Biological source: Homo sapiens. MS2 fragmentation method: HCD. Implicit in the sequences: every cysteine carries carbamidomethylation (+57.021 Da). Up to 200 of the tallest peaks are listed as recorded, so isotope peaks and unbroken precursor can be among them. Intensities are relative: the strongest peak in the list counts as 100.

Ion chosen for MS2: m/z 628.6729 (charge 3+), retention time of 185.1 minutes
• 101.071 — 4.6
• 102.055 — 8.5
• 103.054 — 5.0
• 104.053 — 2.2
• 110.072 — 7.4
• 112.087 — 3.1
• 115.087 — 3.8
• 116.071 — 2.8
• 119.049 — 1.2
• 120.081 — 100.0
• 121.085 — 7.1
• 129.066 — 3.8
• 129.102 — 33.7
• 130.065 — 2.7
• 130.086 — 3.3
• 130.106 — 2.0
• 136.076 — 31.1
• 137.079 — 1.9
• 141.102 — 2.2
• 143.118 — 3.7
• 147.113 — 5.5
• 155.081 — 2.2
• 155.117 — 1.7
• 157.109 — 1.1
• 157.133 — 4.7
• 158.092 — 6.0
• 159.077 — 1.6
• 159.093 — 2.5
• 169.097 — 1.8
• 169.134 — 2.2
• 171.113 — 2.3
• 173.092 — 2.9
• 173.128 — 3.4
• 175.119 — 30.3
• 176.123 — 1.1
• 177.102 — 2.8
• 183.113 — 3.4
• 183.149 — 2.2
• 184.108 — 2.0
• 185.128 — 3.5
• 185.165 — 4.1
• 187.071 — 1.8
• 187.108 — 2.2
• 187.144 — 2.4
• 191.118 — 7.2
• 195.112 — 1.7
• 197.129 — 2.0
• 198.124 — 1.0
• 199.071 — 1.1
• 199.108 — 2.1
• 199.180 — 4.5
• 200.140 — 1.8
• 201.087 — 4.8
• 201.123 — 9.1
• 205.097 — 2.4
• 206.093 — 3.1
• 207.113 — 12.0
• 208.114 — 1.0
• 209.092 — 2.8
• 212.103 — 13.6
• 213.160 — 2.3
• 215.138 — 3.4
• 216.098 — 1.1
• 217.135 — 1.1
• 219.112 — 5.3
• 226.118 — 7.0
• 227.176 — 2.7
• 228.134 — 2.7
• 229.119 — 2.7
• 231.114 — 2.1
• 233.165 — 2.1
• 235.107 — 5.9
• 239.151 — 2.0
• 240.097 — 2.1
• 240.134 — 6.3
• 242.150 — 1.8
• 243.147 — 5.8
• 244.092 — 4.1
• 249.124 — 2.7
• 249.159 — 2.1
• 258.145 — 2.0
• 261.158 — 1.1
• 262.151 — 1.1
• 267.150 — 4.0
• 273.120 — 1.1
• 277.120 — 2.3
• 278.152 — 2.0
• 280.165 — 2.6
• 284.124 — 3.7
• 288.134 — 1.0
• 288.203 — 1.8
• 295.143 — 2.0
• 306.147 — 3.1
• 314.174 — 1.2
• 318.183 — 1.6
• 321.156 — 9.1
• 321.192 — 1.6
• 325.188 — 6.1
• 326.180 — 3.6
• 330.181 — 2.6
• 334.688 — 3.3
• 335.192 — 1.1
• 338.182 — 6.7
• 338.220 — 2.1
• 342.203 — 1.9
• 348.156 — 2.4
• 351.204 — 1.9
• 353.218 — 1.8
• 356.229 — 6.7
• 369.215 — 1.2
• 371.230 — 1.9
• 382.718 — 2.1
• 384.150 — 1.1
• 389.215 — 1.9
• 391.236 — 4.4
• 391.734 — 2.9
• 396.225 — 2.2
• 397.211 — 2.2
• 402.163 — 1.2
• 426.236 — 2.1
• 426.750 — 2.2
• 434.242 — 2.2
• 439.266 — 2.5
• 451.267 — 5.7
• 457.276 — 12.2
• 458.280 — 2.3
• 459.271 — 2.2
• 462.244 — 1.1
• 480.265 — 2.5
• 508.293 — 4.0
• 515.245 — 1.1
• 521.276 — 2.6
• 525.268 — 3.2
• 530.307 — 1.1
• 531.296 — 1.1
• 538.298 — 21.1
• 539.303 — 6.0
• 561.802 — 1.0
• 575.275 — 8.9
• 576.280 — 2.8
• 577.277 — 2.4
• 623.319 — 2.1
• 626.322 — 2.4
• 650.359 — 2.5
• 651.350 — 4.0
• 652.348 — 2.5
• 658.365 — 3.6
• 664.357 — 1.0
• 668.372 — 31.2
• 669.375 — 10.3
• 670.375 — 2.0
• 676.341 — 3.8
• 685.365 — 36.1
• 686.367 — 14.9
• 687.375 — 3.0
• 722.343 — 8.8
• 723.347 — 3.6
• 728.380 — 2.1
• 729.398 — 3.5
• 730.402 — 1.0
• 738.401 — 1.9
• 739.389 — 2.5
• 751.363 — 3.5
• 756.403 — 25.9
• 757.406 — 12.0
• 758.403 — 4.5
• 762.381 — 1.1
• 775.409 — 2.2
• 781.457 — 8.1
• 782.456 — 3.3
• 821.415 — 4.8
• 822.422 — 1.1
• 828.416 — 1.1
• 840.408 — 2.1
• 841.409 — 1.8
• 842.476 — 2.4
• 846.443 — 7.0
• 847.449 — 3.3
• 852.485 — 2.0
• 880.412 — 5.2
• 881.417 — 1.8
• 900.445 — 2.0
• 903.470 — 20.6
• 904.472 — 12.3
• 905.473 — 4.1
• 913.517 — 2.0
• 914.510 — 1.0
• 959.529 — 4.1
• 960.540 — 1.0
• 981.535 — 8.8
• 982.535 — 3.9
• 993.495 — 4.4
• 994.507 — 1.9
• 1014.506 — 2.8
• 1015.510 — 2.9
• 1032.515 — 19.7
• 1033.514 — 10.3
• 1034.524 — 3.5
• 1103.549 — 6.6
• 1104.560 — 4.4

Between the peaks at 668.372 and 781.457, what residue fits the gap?
The step is 113.085; leucine or isoleucine (L/I) has residue mass 113.084 and matches it.

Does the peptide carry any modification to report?
No modification to report.

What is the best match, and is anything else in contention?
NKITPNLAEFAFSLYR, firm, 99%

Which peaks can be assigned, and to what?
immonium E (102.055) | immonium R-NH3 (112.087) | immonium F (120.081) | immonium F iso1 (121.085) | immonium Y (136.076) | immonium Y iso1 (137.079) | y1-H2O (157.109) | internal LA-CO (157.133) | y1-NH3 (158.092) | internal TP-CO (171.113) | internal AE-CO (173.092) | internal SL-CO (173.128) | y1 (175.119) | y1 iso1 (176.123) | internal SL-H2O (183.113) | internal PN-CO (184.108) | internal LA (185.128) | internal IT-CO (187.144) | internal FA-CO (191.118) | internal IT-H2O (197.129) | internal TP (199.108) | internal NL-CO (200.140) | internal AE (201.087) | internal SL (201.123) | internal FS-CO (207.113) | internal FS-CO iso1 (208.114) | internal PN (212.103) | internal IT (215.138) | internal FA (219.112) | b2-NH3 (226.118) | internal NL (228.134) | internal FS (235.107) | b2 (243.147) | internal EF-CO (249.124) | internal EF (277.120) | internal AFS-H2O (288.134) | internal AFS (306.147) | y2-NH3 (321.156) | internal PNL (325.188) | b6-NH3++ (326.180) | b6++ (334.688) | b6++ iso1 (335.192) | y2 (338.182) | b3-H2O (338.220) | internal AEF (348.156) | b3 (356.229) | b7-NH3++ (382.718) | b7++ (391.236) | b7++ iso1 (391.734) | internal PNLA (396.225) | internal ITPN (426.236) | b8++ (426.750) | y3-NH3 (434.242) | b4-H2O (439.266) | y3 (451.267) | b4 (457.276) | b4 iso1 (458.280) | y4-NH3 (521.276) | internal PNLAE (525.268) | y4 (538.298) | y4 iso1 (539.303) | b6-H2O (650.359) | b6-NH3 (651.350) | b6-NH3 iso1 (652.348) | b6 (668.372) | b6 iso1 (669.375) | b6 iso2 (670.375) | y5 (685.365) | y5 iso1 (686.367) | y5 iso2 (687.375) | y6 (756.403) | y6 iso1 (757.406) | y6 iso2 (758.403) | b7 (781.457) | b7 iso1 (782.456) | b15-H2O++ (846.443) | b8 (852.485) | y7 (903.470) | y7 iso1 (904.472) | y7 iso2 (905.473) | b9 (981.535) | b9 iso1 (982.535) | y8-H2O (1014.506) | y8-H2O iso1 (1015.510) | y8 (1032.515) | y8 iso1 (1033.514) | y8 iso2 (1034.524) | y9 (1103.549) | y9 iso1 (1104.560)

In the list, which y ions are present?
y1, y2, y3, y4, y5, y6, y7, y8 and y9.